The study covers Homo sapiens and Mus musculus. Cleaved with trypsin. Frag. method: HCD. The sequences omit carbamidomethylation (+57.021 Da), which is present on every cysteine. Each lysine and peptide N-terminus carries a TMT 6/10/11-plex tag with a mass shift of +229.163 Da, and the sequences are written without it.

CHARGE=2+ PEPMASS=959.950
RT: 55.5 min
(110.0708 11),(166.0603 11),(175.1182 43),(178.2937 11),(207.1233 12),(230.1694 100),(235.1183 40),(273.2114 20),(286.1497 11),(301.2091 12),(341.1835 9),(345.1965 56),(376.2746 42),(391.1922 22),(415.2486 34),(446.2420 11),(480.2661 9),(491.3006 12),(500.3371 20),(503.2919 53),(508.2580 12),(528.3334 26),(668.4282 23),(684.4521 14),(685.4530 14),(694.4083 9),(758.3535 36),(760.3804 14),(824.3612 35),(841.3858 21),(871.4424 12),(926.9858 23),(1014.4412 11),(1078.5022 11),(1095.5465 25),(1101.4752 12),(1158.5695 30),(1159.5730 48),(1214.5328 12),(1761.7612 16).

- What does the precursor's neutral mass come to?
  1917.885 Da, which is the difference m/z − 1.00728 multiplied by 2.

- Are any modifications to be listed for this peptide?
  Yes, it has oxidation to kynurenine on W6.

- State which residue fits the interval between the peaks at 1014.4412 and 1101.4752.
  The gap equals 87.0340 and corresponds to serine (S), which has a residue mass of 87.0320.

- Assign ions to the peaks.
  {"175.1182": "y1", "230.1694": "intact tag", "286.1497": "y2-NH3", "345.1965": "b1", "480.2661": "a2", "503.2919": "y4", "508.2580": "b2", "824.3612": "b5", "1014.4412": "b6", "1078.5022": "y9-NH3", "1095.5465": "y9", "1101.4752": "b7", "1214.5328": "b8"}

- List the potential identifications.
  DYSNDW(+3.99)SLSDTVQR
Certainty: 0.90

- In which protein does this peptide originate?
  Spermatogenesis-defective protein 39 homolog (Vipas39, Q8BGQ1, Mus musculus), residues 148 to 161.

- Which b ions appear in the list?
  b1, b2, b5, b6, b7 and b8.

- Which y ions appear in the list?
  y1, y4 and y9.

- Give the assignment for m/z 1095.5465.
  m/z: 1095.5465 | Ion: y9 | Description: the last 9 residues (WSLSDTVQR), charge 1+